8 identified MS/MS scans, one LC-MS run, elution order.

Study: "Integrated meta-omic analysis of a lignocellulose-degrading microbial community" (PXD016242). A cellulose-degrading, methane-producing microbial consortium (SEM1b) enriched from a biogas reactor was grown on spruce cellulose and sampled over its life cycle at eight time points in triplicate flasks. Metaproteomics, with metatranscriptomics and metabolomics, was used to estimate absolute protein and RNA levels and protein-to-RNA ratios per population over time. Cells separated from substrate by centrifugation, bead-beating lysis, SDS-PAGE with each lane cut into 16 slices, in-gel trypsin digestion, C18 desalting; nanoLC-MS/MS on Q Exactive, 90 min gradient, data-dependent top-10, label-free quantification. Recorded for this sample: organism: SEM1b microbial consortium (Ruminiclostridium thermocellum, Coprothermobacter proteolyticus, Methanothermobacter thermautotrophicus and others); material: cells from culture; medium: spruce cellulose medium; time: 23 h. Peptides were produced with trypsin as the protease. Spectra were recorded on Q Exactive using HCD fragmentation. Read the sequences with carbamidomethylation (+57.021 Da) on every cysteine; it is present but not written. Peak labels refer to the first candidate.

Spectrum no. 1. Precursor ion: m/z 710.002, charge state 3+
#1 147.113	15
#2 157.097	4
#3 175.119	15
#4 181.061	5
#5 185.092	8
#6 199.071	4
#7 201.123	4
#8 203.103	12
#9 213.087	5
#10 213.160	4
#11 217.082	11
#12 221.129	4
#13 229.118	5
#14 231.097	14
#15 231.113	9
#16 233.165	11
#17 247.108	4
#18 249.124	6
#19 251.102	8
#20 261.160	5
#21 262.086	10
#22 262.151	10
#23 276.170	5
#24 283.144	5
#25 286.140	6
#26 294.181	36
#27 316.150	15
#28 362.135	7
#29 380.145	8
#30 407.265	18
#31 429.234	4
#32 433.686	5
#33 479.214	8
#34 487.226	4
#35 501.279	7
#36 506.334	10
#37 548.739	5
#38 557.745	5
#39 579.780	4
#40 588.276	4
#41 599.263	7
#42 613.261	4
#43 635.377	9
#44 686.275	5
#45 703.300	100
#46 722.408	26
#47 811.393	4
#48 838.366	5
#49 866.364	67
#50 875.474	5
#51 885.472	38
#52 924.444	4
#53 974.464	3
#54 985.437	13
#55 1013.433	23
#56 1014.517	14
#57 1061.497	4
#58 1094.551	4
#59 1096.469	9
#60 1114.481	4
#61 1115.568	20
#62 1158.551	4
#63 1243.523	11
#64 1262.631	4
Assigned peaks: [(703.300, "b6+"), (866.364, "b7+"), (885.472, "y7+"), (294.181, "y2+"), (722.408, "y6+"), (1013.433, "b8+"), (1115.568, "y9+"), (407.265, "y3+"), (147.113, "y1+"), (316.150, "int SEV"), (231.097, "int TE"), (1014.517, "y8+"), (985.437, "a8+"), (203.103, "int TT"), (217.082, "int DT"), (233.165, "int IF-CO"), (1243.523, "b10+"), (506.334, "y4+"), (231.113, "int FT-H2O"), (1096.469, "b9-H2O+"), (635.377, "y5+"), (479.214, "int YSEV"), (380.145, "int TDY"), (251.102, "int YS"), (185.092, "int TT-H2O"), (362.135, "int TDY-H2O"), (249.124, "int FT"), (261.160, "int IF"), (213.087, "int TE-H2O"), (276.170, "y2-H2O+"), (229.118, "int EV"), (838.366, "a7+"), (557.745, "b9++"), (548.739, "b9-H2O++"), (433.686, "b7++"), (686.275, "b6-NH3+"), (588.276, "b5+"), (201.123, "int EV-CO"), (613.261, "b10-H2O++"), (429.234, "int SEVI"), (199.071, "int DT-H2O"), (1114.481, "b9+"), (487.226, "b4+"), (1262.631, "y10+"), (221.129, "int FT-CO"), (213.160, "int VI")]
Ranking:
* NRDTTDYFTEYSEVIFK, probability 99%

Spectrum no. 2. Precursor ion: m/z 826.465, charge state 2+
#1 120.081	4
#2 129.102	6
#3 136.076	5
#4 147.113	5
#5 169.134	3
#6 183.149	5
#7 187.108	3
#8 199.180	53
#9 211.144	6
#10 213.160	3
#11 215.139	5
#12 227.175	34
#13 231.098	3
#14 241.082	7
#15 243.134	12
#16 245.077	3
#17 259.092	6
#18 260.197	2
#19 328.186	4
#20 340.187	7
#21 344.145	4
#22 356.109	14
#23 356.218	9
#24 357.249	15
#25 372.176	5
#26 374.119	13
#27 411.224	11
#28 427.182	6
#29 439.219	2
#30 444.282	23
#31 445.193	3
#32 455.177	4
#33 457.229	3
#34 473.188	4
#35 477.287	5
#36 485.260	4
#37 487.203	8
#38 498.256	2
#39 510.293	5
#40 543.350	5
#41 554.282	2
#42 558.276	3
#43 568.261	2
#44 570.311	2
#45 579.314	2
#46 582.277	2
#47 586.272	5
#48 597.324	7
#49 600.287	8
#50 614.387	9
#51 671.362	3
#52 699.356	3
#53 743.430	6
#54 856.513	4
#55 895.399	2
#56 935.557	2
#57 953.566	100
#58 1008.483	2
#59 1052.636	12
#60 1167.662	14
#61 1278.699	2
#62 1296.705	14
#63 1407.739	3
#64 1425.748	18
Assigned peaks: [(953.566, "y9+"), (199.180, "a2+"), (227.175, "b2+"), (444.282, "y4+"), (1425.748, "y13+"), (357.249, "y3+"), (356.109, "int EED-H2O"), (1167.662, "y11+"), (1296.705, "y12+"), (374.119, "int EED"), (1052.636, "y10+"), (243.134, "int LE"), (411.224, "int PLEA"), (614.387, "y6+"), (356.218, "b3+"), (600.287, "b5+"), (487.203, "int LEED"), (241.082, "int EE-H2O"), (340.187, "int PLE"), (597.324, "int PLEAVS"), (259.092, "int EE"), (129.102, "y1-H2O+"), (743.430, "y7+"), (211.144, "int PL"), (543.350, "y5+"), (183.149, "int PL-CO"), (510.293, "int PLEAV"), (215.139, "int LE-CO"), (147.113, "y1+"), (372.176, "int LEE"), (477.287, "y9++"), (473.188, "int EEDV"), (344.145, "int EDV"), (485.260, "b4+"), (856.513, "y8+"), (1407.739, "y13-H2O+"), (187.108, "int VS"), (245.077, "int ED"), (671.362, "a6+"), (699.356, "b6+"), (231.098, "int EE-CO"), (582.277, "b5-H2O+"), (935.557, "y9-H2O+"), (1278.699, "y12-H2O+"), (260.197, "y2+")]
Ranking:
* LLEEDVPLEAVSPLK, probability 99%

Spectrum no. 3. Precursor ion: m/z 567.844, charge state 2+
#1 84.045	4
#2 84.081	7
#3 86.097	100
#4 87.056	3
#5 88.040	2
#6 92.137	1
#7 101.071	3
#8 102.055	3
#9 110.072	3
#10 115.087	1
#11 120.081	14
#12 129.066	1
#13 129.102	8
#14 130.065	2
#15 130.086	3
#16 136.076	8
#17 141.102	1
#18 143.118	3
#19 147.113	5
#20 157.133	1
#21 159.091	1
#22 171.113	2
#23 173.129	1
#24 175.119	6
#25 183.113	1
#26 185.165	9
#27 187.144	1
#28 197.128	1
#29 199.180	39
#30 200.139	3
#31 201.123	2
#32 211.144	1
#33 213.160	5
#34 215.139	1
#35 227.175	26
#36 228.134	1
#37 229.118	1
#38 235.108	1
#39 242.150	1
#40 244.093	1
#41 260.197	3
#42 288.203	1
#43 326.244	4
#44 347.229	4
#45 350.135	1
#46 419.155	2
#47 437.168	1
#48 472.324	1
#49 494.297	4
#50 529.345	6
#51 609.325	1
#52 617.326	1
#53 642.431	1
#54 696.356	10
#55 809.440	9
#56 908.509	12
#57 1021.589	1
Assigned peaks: [(86.097, "immonium L/I"), (199.180, "a2+"), (227.175, "b2+"), (120.081, "immonium F"), (908.509, "y8+"), (696.356, "y6+"), (185.165, "int LV-CO"), (809.440, "y7+"), (129.102, "y1-H2O+"), (84.081, "immonium K-NH3"), (147.113, "y1+"), (213.160, "int LV"), (347.229, "y3+"), (494.297, "y4+"), (326.244, "b3+"), (260.197, "y2+"), (130.086, "y1-NH3+"), (201.123, "int IS"), (88.040, "immonium D"), (609.325, "y5+"), (1021.589, "y9+"), (173.129, "int IS-CO"), (437.168, "int SDFS"), (350.135, "int SDF"), (183.113, "int IS-H2O"), (235.108, "int FS")]
Ranking:
* LLVISDFSLK, probability 99%

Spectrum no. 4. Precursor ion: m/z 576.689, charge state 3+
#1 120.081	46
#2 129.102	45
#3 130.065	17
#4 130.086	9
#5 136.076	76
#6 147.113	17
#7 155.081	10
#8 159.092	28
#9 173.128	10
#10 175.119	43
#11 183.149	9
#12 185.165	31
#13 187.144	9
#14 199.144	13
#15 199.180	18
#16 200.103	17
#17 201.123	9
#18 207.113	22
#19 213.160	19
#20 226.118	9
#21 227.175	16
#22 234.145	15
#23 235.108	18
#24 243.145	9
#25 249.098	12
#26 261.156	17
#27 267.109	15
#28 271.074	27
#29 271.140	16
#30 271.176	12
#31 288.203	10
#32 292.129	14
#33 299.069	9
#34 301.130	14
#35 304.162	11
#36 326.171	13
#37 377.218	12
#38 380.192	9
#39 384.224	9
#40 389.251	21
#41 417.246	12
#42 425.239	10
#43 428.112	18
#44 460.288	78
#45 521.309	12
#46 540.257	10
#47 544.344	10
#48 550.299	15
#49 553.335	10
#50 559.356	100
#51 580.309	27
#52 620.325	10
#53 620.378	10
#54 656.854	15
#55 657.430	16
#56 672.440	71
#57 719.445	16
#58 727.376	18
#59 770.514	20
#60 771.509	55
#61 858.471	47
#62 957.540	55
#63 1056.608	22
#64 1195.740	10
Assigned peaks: [(559.356, "y5+"), (460.288, "y4+"), (136.076, "immonium Y"), (672.440, "y6+"), (771.509, "y7+"), (957.540, "b9+"), (858.471, "b8+"), (175.119, "y1+"), (185.165, "int LV-CO"), (1056.608, "b10+"), (207.113, "a2+"), (389.251, "y3+"), (213.160, "int LV"), (235.108, "b2+"), (727.376, "b7-H2O+"), (292.129, "b3+"), (199.144, "int VV"), (326.171, "int PDL"), (271.176, "y2-NH3+"), (425.239, "int PDLV"), (1195.740, "y11+"), (288.203, "y2+")]
Ranking:
* YAGLKPDLVVLVATIR, probability 99%

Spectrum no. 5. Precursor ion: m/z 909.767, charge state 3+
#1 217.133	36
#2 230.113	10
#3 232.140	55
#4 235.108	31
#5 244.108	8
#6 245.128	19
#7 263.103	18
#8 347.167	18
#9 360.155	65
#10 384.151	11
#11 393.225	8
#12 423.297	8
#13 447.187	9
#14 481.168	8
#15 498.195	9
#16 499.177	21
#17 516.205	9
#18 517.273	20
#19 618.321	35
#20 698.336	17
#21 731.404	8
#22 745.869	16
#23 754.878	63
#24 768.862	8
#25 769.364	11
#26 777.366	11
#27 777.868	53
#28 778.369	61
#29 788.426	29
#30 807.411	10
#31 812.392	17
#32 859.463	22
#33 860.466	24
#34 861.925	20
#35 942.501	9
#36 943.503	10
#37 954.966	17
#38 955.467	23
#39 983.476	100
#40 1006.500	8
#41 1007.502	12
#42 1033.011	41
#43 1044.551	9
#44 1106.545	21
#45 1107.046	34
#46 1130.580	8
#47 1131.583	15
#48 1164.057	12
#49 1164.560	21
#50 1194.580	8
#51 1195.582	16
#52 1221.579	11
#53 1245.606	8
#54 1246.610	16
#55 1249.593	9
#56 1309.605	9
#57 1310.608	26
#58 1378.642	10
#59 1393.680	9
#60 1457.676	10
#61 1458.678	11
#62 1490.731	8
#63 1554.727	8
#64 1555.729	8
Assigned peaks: [(983.476, "y16++"), (754.878, "y12++"), (1033.011, "y17++"), (1107.046, "y18++ M+1"), (955.467, "y15++ M+1"), (1106.545, "y18++"), (499.177, "b6-NH3+"), (1164.560, "y19++ M+1"), (861.925, "y14++"), (698.336, "y11++"), (812.392, "y13++"), (954.966, "y15++"), (745.869, "y12-H2O++"), (1164.057, "y19++"), (384.151, "b5-NH3+"), (807.411, "y6+"), (230.113, "b3+"), (1378.642, "y11-NH3+"), (1249.593, "y21++"), (516.205, "b6+"), (498.195, "b6-H2O+"), (393.225, "y3+"), (1490.731, "y12-H2O+")]
Ranking:
* TGAGNDFVGWVDLPVNYDREEFAR, probability 99%

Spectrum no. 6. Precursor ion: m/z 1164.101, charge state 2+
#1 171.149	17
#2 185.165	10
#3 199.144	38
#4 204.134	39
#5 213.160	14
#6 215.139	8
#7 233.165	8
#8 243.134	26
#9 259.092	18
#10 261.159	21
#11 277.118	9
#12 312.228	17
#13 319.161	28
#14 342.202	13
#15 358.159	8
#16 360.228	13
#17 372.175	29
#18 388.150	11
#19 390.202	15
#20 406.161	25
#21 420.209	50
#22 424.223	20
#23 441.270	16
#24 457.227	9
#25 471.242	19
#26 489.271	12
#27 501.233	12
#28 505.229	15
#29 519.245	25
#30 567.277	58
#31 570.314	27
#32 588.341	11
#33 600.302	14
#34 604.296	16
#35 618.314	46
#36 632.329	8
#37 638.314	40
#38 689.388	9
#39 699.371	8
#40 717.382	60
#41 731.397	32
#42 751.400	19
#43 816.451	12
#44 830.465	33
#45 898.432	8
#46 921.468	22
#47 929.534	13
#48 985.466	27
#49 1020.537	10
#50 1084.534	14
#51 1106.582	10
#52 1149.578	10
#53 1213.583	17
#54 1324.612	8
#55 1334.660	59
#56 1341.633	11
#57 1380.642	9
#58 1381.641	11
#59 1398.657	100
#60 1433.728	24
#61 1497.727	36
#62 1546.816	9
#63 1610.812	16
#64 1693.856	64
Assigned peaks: [(1398.657, "y13+"), (717.382, "b6+"), (1334.660, "y13-CH4SO+"), (567.277, "y5+"), (420.209, "y4+"), (638.314, "y6+"), (204.134, "y2+"), (199.144, "b2+"), (1497.727, "y14+"), (830.465, "b7+"), (372.175, "int IEE"), (319.161, "y3+"), (985.466, "y9+"), (570.314, "b5+"), (243.134, "int IE"), (519.245, "int IEEF"), (406.161, "int EEF"), (1433.728, "y14-CH4SO+"), (921.468, "y9-CH4SO+"), (261.159, "int FL"), (751.400, "y7+"), (471.242, "int VIEE"), (259.092, "int EE"), (171.149, "a2+"), (1213.583, "y11+"), (312.228, "b3+"), (1610.812, "y15+"), (441.270, "b4+"), (390.202, "int EFL"), (213.160, "int VI"), (1084.534, "y10+"), (342.202, "int VIE"), (929.534, "b8+"), (360.228, "int FLV"), (489.271, "int EFLV"), (1341.633, "y12+"), (1381.641, "y13-NH3+"), (388.150, "int EEF-H2O"), (185.165, "int VI-CO"), (1149.578, "y11-CH4SO+"), (1020.537, "y10-CH4SO+"), (689.388, "a6+"), (277.118, "int EF"), (1546.816, "y15-CH4SO+"), (1380.642, "y13-H2O+"), (233.165, "int FL-CO"), (699.371, "b6-H2O+"), (898.432, "y8+"), (1324.612, "y12-NH3+"), (215.139, "int IE-CO")]
Ranking:
* VVIEEFLVGQEVSM[Oxidation]LAFTDGK, probability 99%

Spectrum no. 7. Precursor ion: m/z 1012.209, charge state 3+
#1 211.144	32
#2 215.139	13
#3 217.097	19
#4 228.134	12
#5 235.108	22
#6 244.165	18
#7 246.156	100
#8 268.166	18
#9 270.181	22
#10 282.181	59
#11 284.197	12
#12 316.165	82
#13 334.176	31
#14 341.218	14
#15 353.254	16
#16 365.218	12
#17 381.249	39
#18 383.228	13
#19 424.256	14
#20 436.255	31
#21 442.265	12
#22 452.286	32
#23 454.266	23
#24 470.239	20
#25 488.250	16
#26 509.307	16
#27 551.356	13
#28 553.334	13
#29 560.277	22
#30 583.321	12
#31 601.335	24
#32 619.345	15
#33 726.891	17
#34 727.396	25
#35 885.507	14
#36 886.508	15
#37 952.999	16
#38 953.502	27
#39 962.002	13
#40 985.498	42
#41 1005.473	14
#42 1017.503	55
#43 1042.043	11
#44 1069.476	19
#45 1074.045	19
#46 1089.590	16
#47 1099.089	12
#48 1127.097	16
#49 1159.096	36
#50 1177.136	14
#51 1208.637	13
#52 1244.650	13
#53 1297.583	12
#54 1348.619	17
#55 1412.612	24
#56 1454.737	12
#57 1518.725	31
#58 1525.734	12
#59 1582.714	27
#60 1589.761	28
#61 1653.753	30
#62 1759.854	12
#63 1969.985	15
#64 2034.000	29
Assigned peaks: [(246.156, "y2+"), (316.165, "b3-H2O+"), (282.181, "int PIA"), (1017.503, "y20++"), (985.498, "y20-CH4SO++"), (381.249, "int GLLP"), (1159.096, "y23++"), (452.286, "int PIAVA"), (334.176, "b3+"), (1518.725, "y15-CH4SO+"), (1653.753, "y16+"), (2034.000, "y20+"), (1589.761, "y16-CH4SO+"), (1582.714, "y15+"), (1412.612, "y13+"), (601.335, "b6-H2O+"), (235.108, "b2+"), (560.277, "y6+"), (270.181, "int VGL"), (217.097, "b2-H2O+"), (1069.476, "y10+"), (1074.045, "y21++"), (1348.619, "y13-CH4SO+"), (1127.097, "y23-CH4SO++"), (509.307, "int PIAVAG"), (619.345, "b6+"), (1005.473, "y10-CH4SO+"), (341.218, "int AVGL"), (1208.637, "y24++"), (284.197, "int GLL"), (1297.583, "y12+"), (228.134, "int AVG"), (1759.854, "y18-CH4SO+"), (1042.043, "y21-CH4SO++")]
Ranking:
* FSVLTAVGLLPIAVAGIDIDSM[Oxidation]M[Oxidation]KGAADAR, probability 90%

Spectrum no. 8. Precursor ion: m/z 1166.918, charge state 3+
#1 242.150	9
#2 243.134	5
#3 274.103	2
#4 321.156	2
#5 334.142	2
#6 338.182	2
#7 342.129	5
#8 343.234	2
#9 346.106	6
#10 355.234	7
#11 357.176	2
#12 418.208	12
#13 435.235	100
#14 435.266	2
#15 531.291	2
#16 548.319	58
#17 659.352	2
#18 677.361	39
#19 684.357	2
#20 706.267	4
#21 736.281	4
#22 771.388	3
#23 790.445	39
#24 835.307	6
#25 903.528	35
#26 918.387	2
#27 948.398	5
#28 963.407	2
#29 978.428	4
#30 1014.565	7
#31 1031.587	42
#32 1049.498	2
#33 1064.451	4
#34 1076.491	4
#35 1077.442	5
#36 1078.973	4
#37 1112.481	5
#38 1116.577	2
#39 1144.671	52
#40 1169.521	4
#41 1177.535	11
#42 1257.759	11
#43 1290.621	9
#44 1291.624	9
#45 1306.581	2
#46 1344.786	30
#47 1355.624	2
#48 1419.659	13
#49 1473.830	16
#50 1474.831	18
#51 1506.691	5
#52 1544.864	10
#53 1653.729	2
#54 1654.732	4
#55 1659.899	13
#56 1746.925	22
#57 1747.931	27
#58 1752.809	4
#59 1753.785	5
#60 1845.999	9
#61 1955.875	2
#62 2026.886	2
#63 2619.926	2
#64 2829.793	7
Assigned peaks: [(435.235, "y3+"), (548.319, "y4+"), (1144.671, "y9+"), (1031.587, "y8+"), (677.361, "y5+"), (790.445, "y6+"), (903.528, "y7+"), (1344.786, "y11+"), (1747.931, "y15+ M+1"), (1746.925, "y15+"), (1474.831, "y12+ M+1"), (1473.830, "y12+"), (1419.659, "b12+"), (1659.899, "y14+"), (418.208, "y3-NH3+"), (1257.759, "y10+"), (1177.535, "b10+"), (1544.864, "y13+"), (1291.624, "b11+ M+1"), (1290.621, "b11+"), (242.150, "int LQ"), (1845.999, "y16+"), (1014.565, "y8-NH3+"), (355.234, "int ILQ"), (243.134, "int EL"), (342.129, "int PED"), (1112.481, "b20-H2O++"), (1506.691, "b13+"), (1654.732, "b14+ M+1"), (706.267, "int PEDSYN"), (1169.521, "b21-NH3++"), (1752.809, "b15+"), (771.388, "b7+"), (274.103, "int SDA"), (343.234, "b3+"), (1653.729, "b14+"), (321.156, "y2-NH3+"), (334.142, "int SM[Oxidation]V"), (338.182, "y2+"), (357.176, "int NEL"), (659.352, "y5-H2O+"), (684.357, "b6+"), (531.291, "y4-NH3+")]
Ranking:
* ITKPEDSYNELESM[Oxidation]VSDAESILQLLELPYR, probability 99%